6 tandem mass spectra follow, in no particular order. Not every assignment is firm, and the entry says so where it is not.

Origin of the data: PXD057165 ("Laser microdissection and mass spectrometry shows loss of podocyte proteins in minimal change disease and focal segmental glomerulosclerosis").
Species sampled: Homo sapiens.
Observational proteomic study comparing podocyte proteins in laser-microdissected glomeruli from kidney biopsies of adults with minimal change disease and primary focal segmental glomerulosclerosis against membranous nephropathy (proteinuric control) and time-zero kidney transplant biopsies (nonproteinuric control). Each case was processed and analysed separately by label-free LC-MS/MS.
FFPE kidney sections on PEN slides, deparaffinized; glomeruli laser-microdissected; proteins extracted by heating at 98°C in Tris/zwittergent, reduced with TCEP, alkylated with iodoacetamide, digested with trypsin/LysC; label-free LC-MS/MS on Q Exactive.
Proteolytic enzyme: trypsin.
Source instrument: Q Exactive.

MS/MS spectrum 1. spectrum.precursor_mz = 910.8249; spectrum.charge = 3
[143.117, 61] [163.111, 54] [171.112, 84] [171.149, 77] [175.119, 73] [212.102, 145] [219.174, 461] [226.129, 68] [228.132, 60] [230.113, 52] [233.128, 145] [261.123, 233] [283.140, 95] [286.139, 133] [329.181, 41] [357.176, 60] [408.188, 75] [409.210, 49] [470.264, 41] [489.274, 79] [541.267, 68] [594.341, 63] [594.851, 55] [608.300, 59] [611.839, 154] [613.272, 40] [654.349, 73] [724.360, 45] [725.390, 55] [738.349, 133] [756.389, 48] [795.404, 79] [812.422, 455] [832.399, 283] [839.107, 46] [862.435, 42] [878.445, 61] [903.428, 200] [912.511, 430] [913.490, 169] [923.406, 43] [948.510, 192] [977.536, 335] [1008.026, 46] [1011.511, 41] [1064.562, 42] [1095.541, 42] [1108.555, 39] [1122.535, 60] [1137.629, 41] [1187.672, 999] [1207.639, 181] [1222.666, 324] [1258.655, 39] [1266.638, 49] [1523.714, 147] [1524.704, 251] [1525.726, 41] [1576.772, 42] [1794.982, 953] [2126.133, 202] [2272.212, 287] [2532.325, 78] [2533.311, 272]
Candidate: VVPYFTQTPYSFLPLPTIK(+14.02)DAYR
ID confidence: 30%
Competing matches: VVPYFTQTPYSFLPLPTIKD(+14.02)AYR 10%; other 60%
Measured neutral mass: 2729.453 Da
Marked peaks, taking the likeliest candidate: 171.149 (a2), 175.119 (y1), 329.181 (internal-K(+14.02)DA), 408.188 (internal-PYF), 489.274 (y8++), 594.341 (y10++), 738.349 (internal-PYFTQT), 812.422 (y20+++), 948.510 (y16++), 977.536 (y8), 1187.672 (y10), 1266.638 (y21++), 1794.982 (y15), 2272.212 (y19), 2532.325 (y21)

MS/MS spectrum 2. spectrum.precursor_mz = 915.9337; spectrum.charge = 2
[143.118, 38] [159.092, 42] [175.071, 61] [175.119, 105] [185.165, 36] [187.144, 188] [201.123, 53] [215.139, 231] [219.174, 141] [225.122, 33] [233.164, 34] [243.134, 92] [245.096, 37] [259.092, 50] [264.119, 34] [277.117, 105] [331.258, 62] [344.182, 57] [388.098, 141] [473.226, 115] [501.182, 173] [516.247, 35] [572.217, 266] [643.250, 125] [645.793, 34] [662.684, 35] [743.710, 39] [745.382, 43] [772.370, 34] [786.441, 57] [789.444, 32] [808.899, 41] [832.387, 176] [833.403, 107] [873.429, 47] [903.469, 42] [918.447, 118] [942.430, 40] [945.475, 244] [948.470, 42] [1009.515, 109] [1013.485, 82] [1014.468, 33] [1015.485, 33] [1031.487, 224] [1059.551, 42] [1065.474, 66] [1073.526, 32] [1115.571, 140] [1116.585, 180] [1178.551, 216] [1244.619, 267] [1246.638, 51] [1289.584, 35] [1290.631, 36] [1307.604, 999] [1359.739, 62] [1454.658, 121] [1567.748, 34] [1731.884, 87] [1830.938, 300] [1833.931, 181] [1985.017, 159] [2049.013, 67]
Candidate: ELTEEK(+14.02)ESAFEFLSSA
ID confidence: 55%
Competing matches: ELTEEKE(+14.02)SAFEFLSSA 15%; ELTEE(+14.02)KESAFEFLSSA 15%
Measured neutral mass: 1829.853 Da
Marked peaks, taking the likeliest candidate: 215.139 (a2), 225.122 (b2-H2O), 243.134 (b2), 264.119 (y3), 344.182 (b3), 473.226 (b4), 516.247 (b9++), 645.793 (b11-NH3++), 873.429 (b7), 942.430 (b8-H2O), 1013.485 (b9-H2O), 1014.468 (b9-NH3), 1031.487 (b9), 1178.551 (b10), 1289.584 (b11-H2O), 1307.604 (b11), 1454.658 (b12), 1567.748 (b13)

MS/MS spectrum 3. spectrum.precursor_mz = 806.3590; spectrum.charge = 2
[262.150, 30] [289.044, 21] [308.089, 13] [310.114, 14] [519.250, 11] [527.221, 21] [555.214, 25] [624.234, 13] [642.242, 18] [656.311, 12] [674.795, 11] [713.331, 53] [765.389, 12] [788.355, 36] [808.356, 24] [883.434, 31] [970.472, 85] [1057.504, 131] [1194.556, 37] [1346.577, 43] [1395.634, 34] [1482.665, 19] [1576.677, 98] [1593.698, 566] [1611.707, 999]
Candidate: ESGSGHSSGLGHQESR
ID confidence: 99%
Mass error: +0.1 ppm; Intensity explained: 64%; Measured neutral mass: 1610.703 Da
Marked peaks: 262.150 (y2), 519.250 (y4), 527.221 (a6), 555.214 (b6), 624.234 (b7-H2O), 642.242 (b7), 656.311 (y5), 713.331 (y6), 883.434 (y8), 970.472 (y9), 1057.504 (y10), 1194.556 (y11), 1395.634 (y14), 1482.665 (y15), 1611.707 (p)

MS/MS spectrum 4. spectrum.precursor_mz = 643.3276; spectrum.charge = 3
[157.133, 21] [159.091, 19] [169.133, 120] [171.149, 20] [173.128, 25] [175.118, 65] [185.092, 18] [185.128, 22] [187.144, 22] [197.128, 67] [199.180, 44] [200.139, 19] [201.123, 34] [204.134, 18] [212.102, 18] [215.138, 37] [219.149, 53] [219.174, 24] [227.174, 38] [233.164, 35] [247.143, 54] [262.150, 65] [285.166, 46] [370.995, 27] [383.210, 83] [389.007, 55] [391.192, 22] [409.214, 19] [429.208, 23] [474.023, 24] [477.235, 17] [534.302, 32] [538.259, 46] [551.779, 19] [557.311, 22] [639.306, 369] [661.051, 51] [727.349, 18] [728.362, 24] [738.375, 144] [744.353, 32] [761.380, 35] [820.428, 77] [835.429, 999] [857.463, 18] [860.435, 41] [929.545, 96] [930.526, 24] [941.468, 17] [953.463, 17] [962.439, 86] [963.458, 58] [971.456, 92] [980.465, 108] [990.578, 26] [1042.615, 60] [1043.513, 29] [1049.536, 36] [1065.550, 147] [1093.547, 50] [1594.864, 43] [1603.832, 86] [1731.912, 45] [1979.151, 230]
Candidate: LATQSNEITIPVTFESR + a sodium ion in place of a proton (+21.982 Da) (site open)
ID confidence: 90%
Measured neutral mass: 1926.961 Da
Marked peaks: 157.133 (a2), 169.133 (internal-PV-CO), 173.128 (internal-VT-CO), 175.118 (y1), 185.128 (b2), 187.144 (internal-IT-CO), 197.128 (internal-PV), 201.123 (internal-VT), 215.138 (internal-IT), 262.150 (y2), 391.192 (y3), 409.214 (y7-H2O++), 477.235 (internal-VTFE), 538.259 (y4), 639.306 (y5), 738.375 (y6), 835.429 (y7), 980.465 (b9), 1065.550 (a10), 1093.547 (b10)

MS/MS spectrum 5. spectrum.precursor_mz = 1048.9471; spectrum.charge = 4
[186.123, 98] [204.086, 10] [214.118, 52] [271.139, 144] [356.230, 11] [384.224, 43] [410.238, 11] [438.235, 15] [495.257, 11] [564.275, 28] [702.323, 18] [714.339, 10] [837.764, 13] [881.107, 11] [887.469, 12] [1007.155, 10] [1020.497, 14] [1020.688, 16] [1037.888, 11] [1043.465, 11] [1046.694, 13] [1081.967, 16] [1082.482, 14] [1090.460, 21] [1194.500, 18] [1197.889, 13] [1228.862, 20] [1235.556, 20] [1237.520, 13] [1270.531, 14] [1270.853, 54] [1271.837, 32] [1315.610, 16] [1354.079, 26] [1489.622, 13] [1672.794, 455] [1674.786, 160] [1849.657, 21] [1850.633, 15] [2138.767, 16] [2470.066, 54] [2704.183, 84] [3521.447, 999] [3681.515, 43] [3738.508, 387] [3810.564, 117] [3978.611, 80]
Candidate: (+57.02)-GVGLAGC(+57.02)PSAC(+57.02)QC(+57.02)NPHGSYGGTC(+57.02)DPATGQC(+57.02)SC(+57.02)RPGVGGLR
ID confidence: 35%
Competing matches: other 65%
Measured neutral mass: 4191.759 Da
Marked peaks: 186.123 (a2), 214.118 (b2), 271.139 (b3), 356.230 (a4), 384.224 (b4), 702.323 (y13++), 1081.967 (y21++), 1235.556 (y24++), 1270.531 (y36+++), 1489.622 (b14), 1672.794 (y16), 2470.066 (y24), 2704.183 (y26), 3521.447 (y33), 3681.515 (y34), 3738.508 (y35)

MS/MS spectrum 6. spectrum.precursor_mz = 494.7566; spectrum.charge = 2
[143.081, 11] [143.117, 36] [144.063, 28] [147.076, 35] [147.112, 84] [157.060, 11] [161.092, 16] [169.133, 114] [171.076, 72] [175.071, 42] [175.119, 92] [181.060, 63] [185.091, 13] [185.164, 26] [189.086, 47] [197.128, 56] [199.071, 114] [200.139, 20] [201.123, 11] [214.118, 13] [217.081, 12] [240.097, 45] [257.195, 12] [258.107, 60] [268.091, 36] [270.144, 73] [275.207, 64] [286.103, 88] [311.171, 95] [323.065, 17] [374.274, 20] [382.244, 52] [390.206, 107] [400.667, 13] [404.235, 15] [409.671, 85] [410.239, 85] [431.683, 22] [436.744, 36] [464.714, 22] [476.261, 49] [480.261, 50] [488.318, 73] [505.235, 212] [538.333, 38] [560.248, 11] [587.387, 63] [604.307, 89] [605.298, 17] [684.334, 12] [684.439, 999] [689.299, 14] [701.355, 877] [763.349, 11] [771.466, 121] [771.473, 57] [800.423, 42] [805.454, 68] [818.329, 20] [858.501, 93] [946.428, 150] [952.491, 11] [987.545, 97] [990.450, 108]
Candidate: STVPVN(+0.98)TNR
ID confidence: 95%
Competing matches: STVPVNTN(+0.98)R 5%
Mass error: +0.1 ppm; Intensity explained: 32%; Measured neutral mass: 987.499 Da
Marked peaks, taking the likeliest candidate: 161.092 (a2), 171.076 (b2-H2O), 175.119 (y1), 189.086 (b2), 270.144 (b3-H2O), 390.206 (y3), 505.235 (y4), 604.307 (y5), 684.334 (y6-NH3), 701.355 (y6), 800.423 (y7)